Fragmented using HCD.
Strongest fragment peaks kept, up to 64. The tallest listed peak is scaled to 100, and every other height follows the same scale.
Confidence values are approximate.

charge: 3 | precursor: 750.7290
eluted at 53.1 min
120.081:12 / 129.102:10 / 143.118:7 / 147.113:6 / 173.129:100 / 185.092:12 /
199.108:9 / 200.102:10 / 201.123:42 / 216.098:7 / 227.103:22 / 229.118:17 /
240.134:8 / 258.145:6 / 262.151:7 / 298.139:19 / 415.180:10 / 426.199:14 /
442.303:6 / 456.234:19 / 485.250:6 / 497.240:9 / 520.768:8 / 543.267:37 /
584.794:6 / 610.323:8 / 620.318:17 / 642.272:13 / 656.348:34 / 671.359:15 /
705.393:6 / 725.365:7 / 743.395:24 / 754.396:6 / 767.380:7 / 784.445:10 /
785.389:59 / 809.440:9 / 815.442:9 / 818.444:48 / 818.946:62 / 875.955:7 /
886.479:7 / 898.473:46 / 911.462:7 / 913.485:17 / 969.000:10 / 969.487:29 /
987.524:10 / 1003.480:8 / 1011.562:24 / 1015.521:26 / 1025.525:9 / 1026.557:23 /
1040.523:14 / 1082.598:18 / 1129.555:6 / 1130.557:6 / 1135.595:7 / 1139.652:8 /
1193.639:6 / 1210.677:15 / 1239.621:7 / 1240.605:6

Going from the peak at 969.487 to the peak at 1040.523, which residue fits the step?
Peak-to-peak difference 71.036; matches alanine (A), residue mass 71.037.

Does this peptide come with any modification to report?
No, there is none to report.

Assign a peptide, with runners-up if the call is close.
KSILDADPEAQALLEISGHSR 99%

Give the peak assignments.
262.151  y2
456.234  y4
543.267  y5
656.348  y6
785.389  y7
898.473  y8
1011.562  y9
1082.598  y10
754.396  y14^2
442.303  b4
743.395  b7
969.487  b9
485.250  b9^2
1040.523  b10
520.768  b10^2
584.794  b11^2
1239.621  b12
620.318  b12^2
767.380  y7-18
1193.639  y11-17
199.108  b2-17
240.134  internal ISG-18
258.145  internal ISG
298.139  internal PEA
415.180  internal LDAD
426.199  internal PEAQ
497.240  internal PEAQA
610.323  internal PEAQAL

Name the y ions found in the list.
y2, y4, y5, y6, y7, y8, y9, y10 and y14.